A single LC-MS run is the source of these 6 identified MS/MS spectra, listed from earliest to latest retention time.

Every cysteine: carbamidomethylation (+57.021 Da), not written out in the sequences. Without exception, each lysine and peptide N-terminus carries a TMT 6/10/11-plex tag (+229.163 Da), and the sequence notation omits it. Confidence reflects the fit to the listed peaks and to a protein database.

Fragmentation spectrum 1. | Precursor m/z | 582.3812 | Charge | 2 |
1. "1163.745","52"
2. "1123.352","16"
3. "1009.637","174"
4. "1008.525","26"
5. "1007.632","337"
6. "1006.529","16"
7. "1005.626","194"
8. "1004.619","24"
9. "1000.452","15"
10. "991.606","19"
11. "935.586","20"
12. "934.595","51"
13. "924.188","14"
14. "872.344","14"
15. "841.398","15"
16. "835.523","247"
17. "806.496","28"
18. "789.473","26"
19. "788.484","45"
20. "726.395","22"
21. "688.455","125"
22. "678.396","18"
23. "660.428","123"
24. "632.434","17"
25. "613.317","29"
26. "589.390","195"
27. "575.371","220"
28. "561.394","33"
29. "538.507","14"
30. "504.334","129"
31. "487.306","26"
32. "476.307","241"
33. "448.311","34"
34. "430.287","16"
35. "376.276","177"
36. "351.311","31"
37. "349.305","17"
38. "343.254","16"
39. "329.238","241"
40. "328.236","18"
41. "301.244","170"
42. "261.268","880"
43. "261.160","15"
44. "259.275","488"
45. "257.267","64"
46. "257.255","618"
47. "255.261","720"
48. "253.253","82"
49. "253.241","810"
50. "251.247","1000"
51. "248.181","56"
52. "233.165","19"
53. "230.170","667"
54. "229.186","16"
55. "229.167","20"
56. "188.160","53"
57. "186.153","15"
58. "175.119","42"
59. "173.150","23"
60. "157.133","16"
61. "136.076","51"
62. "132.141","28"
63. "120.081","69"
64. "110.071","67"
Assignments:
y1 +K: 376.276
y4 +VGG: 589.390
y5 +V: 688.455
y6 +F: 835.523
b1 +V: 329.238
b2 +F: 476.307
b3 +V: 575.371
b6 +VGG: 788.484
a1: 301.244
a2: 448.311
imm. F: 120.081
cleaved tag: 230.170
Top candidate: VFVVGGK (prob. 0.90)
Calculated mass: 1162.7480 Da
Bond coverage: 4 of 6

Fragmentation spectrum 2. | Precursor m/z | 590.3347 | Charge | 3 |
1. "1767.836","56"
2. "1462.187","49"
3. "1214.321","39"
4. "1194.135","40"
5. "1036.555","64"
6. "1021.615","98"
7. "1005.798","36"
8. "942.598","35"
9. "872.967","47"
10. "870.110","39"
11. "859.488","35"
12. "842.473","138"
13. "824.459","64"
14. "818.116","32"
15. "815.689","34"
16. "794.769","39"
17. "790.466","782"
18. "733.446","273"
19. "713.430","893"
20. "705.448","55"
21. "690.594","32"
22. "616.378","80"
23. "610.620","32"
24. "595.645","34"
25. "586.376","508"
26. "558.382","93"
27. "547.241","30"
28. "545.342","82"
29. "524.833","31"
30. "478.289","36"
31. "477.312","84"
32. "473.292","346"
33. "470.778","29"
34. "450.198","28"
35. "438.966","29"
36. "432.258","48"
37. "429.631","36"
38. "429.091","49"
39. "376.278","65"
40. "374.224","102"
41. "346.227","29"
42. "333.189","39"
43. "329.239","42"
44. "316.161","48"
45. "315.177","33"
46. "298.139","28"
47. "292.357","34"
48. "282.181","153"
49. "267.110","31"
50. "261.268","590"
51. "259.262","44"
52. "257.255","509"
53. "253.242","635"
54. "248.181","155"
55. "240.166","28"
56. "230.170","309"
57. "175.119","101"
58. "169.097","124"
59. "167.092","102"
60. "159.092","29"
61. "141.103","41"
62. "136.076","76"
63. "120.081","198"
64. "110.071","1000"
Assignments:
y1 +R: 175.119
y3 +TG: 333.189
y4 +V: 432.258
y5 +I: 545.342
y6 +A: 616.378
y7 +P: 713.430
y8 +E: 842.473
y10 +GH: 1036.555
b2 +GS: 374.224
b3 +V: 473.292
b4 +I: 586.376
b5 +F: 733.446
b6 +G: 790.466
y3-H2O: 315.177
y3-NH3: 316.161
y8-H2O: 824.459
a2: 346.227
a4: 558.382
a5: 705.448
internal PA-CO: 141.103
internal PA: 169.097
internal HE: 267.110
internal PAI: 282.181
internal EPA: 298.139
imm. H: 110.071
imm. F: 120.081
cleaved tag: 230.170
Top candidate: GSVIFGHEPAIVTGR (prob. 0.99)
Calculated mass: 1767.9835 Da
Bond coverage: 12 of 14
Protein's organism: Mytilus galloprovincialis

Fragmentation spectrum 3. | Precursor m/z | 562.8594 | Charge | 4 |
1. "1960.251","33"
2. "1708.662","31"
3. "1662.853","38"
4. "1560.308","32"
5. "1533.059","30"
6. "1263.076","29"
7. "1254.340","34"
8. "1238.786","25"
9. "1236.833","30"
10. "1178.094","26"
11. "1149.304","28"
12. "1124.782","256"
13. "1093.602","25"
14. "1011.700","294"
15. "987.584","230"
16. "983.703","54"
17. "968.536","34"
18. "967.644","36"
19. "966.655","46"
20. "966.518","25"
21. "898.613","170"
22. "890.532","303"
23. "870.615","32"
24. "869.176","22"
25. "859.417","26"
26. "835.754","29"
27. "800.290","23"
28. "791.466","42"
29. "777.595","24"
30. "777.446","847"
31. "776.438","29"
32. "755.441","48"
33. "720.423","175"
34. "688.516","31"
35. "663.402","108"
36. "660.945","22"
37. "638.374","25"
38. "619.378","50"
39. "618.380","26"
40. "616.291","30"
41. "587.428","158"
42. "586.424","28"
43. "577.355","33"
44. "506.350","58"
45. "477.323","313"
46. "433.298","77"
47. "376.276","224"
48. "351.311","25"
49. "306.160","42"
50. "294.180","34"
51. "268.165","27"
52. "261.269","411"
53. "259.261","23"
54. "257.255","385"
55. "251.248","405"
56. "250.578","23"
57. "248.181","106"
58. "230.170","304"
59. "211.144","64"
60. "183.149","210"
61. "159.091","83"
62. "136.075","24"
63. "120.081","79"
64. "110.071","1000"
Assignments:
y1 +K: 376.276
y2 +T: 477.323
y3 +W: 663.402
y4 +G: 720.423
y5 +G: 777.446
y6 +L: 890.532
y7 +P: 987.584
b1 +K: 587.428
b4 +PTL: 898.613
b5 +L: 1011.700
b5^2+: 506.350
b6 +L: 1124.782
a4: 870.615
a5: 983.703
internal PL-CO: 183.149
internal PL: 211.144
internal PLG: 268.165
imm. H: 110.071
imm. W: 159.091
cleaved tag: 230.170
Top candidate: KPTLLLHPLGGWTK (prob. 0.99)
Calculated mass: 2247.4076 Da
Bond coverage: 11 of 13

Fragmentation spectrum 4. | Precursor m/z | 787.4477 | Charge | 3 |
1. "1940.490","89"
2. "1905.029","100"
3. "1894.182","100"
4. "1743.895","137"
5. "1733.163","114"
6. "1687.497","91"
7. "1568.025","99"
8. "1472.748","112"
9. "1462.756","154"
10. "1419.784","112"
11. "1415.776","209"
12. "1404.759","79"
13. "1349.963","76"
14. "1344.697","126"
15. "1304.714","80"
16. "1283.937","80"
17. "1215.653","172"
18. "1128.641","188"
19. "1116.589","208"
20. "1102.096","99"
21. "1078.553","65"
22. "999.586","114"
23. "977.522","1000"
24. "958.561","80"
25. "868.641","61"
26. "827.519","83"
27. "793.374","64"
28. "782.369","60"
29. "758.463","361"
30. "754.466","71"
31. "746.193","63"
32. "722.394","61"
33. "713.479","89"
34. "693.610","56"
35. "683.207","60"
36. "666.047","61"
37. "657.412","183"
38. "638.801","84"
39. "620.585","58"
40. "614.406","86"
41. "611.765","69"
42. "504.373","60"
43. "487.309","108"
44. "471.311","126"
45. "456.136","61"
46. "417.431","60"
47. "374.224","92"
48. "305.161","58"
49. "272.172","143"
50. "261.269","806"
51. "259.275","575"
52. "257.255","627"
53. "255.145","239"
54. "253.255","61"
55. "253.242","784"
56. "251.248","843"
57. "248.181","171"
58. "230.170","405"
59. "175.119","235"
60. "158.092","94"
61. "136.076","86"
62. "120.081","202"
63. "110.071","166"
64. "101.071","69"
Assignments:
y1 +R: 175.119
y2 +P: 272.172
y6: 722.394
y9 +PTG: 977.522
b2 +GS: 374.224
b3 +L: 487.309
b5 +LG: 657.412
b6 +T: 758.463
b8 +LQ: 999.586
b9 +E: 1128.641
y1-NH3: 158.092
y2-NH3: 255.145
y10-NH3: 1116.589
y11-NH3: 1215.653
y12-NH3: 1344.697
y13-NH3: 1472.748
y16-NH3: 1743.895
imm. Q: 101.071
imm. F: 120.081
cleaved tag: 230.170
Top candidate: GSLLGTLQEVRPTGFFGVPR (prob. 0.99)
Calculated mass: 2359.3215 Da
Bond coverage: 10 of 19
Protein's organism: Mytilus galloprovincialis

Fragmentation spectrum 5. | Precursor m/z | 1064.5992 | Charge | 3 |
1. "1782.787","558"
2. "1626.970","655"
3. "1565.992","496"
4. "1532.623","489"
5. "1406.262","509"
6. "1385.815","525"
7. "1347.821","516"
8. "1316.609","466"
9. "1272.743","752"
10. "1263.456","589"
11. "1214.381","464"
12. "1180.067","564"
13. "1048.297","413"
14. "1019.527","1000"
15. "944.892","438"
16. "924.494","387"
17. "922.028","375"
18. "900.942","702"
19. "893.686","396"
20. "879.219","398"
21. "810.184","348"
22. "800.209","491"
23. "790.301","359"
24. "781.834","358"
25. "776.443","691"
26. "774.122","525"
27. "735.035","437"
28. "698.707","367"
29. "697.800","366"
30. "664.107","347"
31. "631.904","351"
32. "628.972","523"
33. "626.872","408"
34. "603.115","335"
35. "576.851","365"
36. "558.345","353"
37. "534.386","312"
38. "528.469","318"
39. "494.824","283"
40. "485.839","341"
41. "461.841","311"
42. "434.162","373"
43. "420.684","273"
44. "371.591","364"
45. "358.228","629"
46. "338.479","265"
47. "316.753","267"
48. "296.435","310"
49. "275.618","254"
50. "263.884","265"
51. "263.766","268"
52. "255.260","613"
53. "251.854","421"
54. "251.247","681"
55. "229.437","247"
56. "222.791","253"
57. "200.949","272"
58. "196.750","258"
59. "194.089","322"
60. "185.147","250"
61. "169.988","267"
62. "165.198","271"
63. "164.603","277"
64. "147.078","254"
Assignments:
y10: 1272.743
y11 +I: 1385.815
y14 +AAV: 1626.970
b1 +Q: 358.228
b3 +LS: 558.345
b5 +FA: 776.443
b7 +EN: 1019.527
Top candidate: QLSFAENFALSGAAAVISKTAAAPIER (prob. 0.90)
Calculated mass: 3190.7756 Da
Bond coverage: 7 of 26
Protein's organism: Mytilus galloprovincialis

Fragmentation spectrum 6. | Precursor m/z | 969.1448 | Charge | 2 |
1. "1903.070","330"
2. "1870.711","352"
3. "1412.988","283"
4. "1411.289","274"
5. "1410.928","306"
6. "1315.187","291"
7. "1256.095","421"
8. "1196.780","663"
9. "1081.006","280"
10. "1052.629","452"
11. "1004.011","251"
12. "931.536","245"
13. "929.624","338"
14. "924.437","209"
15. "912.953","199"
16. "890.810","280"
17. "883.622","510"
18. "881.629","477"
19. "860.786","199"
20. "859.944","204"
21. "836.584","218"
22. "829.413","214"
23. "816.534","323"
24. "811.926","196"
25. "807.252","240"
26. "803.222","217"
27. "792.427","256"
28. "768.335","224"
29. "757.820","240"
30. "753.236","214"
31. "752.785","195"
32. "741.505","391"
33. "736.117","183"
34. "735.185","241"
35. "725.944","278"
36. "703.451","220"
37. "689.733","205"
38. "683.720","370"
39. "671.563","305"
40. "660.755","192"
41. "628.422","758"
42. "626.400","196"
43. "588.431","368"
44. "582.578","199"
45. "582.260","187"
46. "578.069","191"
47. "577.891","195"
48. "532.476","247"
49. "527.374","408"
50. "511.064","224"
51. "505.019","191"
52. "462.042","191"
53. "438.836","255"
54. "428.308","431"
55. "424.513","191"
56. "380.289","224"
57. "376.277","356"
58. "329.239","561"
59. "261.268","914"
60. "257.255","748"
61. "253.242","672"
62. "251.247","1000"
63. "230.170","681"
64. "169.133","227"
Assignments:
y1 +K: 376.277
y3 +LV: 588.431
y4 +D: 703.451
y5 +I: 816.534
y6 +L: 929.624
y9 +PVA: 1196.780
y11 +TL: 1410.928
b1 +V: 329.239
b2 +V: 428.308
b3 +V: 527.374
b4 +T: 628.422
b5 +L: 741.505
cleaved tag: 230.170
Top candidate: VVVTLPVALIDLVK (prob. 0.99)
Calculated mass: 1936.2742 Da
Bond coverage: 10 of 13

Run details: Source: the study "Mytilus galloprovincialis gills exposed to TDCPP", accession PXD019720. Taxon: Mytilus galloprovincialis. Mediterranean mussels were exposed for 7 and 28 days to seawater (control), an acetone solvent control, or 10 µg/L of the flame retardant TDCPP, and their gill proteomes were compared. Gill protein pools from the six treatments were labelled with TMT 6-plex, with one pool per treatment in each of three multiplexed experiments. Each experiment was split into eight high-pH reversed-phase fractions. The sample: run type: fraction series; material: gills; mixed conditions: control, solvent control (acetone) and TDCPP 10 µg/L at 7 and 28 days; extract: high pH reversed-phase peptide fraction; fraction: fraction 8. The peptides result from digestion with trypsin. Recorded on LTQ Orbitrap Elite.